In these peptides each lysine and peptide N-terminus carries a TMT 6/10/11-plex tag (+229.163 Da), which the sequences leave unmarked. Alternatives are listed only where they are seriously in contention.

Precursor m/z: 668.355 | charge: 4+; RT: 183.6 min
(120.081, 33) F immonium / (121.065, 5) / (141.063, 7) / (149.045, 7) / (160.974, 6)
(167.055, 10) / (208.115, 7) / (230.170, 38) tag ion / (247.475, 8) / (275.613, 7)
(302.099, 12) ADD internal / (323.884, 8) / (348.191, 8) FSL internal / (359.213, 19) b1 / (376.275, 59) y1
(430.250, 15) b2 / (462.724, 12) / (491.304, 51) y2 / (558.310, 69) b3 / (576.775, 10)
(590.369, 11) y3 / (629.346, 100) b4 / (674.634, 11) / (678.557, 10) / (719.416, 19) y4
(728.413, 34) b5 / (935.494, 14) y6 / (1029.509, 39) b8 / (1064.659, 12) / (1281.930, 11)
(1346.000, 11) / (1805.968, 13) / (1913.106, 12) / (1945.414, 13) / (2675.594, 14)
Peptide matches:
1) EAQAVADDVFSLFISEEVDK [0.99]
Formula: C114[13C]8H190N24[15N]2O40
Calculated monoisotopic mass: 2669.3842 Da
Explained intensity: 73%
Bonds covered: 11 of 19
Observed mass: 2669.391 Da

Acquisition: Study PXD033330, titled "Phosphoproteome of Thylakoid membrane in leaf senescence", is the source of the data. The analysed material came from Arabidopsis thaliana. The sample: material: leaf thylakoid membrane; extract: phosphopeptides (Fe3+-NTA IMAC enrichment); fraction: 03. The digest was prepared with trypsin. Note that the instrument was Q Exactive.